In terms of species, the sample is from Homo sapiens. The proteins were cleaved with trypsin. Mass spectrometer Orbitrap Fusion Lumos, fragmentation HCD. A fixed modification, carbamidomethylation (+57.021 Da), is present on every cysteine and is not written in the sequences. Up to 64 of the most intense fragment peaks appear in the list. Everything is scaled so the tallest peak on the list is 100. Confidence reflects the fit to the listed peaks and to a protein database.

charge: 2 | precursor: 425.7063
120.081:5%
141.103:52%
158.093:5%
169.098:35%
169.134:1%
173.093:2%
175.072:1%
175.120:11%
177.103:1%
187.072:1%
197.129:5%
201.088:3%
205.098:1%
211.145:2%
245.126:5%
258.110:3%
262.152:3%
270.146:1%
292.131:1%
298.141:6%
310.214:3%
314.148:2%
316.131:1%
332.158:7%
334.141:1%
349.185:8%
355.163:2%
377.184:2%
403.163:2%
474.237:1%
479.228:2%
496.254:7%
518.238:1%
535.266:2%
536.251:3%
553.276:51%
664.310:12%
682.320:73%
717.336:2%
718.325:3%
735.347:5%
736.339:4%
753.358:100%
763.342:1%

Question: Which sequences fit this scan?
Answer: PAEGFSSR (confident, 99%)

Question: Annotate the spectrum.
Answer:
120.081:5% immonium F
141.103:52% a2+
158.093:5% y1-NH3+
169.098:35% b2+
169.134:1% ?
173.093:2% internal AE-CO
175.072:1% internal SS
175.120:11% y1+
177.103:1% internal GF-CO
187.072:1% internal EG
197.129:5% ?
201.088:3% internal AE
205.098:1% internal GF
211.145:2% ?
245.126:5% y2-NH3+
258.110:3% internal AEG
262.152:3% y2+
270.146:1% a3+
292.131:1% internal GFS
298.141:6% b3+
310.214:3% ?
314.148:2% ?
316.131:1% internal EGF-H2O
332.158:7% y3-NH3+
334.141:1% internal EGF
349.185:8% y3+
355.163:2% b4+
377.184:2% y7++
403.163:2% ?
474.237:1% ?
479.228:2% y4-NH3+
496.254:7% y4+
518.238:1% ?
535.266:2% y5-H2O+
536.251:3% y5-NH3+
553.276:51% y5+
664.310:12% y6-H2O+
682.320:73% y6+
717.336:2% ?
718.325:3% ?
735.347:5% y7-H2O+
736.339:4% ?
753.358:100% y7+
763.342:1% ?

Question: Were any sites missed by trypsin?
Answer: Count: 0.

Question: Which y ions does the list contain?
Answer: y1, y2, y3, y4, y5, y6 and y7.

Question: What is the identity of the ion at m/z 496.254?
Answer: The annotation at m/z 496.254 is y4+, which stands for the last 4 residues (FSSR), charge 1+.